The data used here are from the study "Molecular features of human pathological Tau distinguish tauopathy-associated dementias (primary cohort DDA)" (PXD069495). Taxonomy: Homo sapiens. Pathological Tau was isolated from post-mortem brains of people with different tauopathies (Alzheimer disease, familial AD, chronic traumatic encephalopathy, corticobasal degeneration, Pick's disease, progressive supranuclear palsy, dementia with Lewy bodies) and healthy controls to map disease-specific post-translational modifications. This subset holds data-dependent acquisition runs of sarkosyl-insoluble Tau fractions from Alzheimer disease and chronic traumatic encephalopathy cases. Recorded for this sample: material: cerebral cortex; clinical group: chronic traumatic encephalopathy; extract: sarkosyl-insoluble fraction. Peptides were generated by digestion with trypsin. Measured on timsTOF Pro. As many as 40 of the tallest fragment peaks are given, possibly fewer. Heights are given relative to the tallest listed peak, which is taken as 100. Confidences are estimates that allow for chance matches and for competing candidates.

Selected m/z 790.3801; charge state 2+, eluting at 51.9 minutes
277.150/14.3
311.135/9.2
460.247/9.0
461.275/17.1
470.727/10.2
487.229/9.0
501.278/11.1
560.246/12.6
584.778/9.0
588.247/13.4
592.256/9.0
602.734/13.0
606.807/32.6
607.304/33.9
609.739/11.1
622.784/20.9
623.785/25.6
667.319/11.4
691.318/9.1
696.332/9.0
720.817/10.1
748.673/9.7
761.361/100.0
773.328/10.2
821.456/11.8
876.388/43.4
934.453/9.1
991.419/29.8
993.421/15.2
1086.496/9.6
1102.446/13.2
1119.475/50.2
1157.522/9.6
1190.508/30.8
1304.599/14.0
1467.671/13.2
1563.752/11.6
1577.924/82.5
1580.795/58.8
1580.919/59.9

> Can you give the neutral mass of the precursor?
Applying (m/z − 1.00728) × 2 yields 1578.746 Da.

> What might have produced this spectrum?
LYLAQDDPDSC[+71.0371]LR
Probability: 0.99

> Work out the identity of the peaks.
b2 = 277.150, b4 = 461.275, y9²⁺ = 560.246, y6 = 761.361, y7 = 876.388, y8 = 991.419, y9-NH3 = 1102.446, y9 = 1119.475, y10 = 1190.508

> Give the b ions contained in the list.
b2 and b4.

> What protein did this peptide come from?
Tetratricopeptide repeat protein 21B (TTC21B, Q7Z4L5), residues 927 to 939.

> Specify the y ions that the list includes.
y6, y7, y8, y9 and y10.

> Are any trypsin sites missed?
None.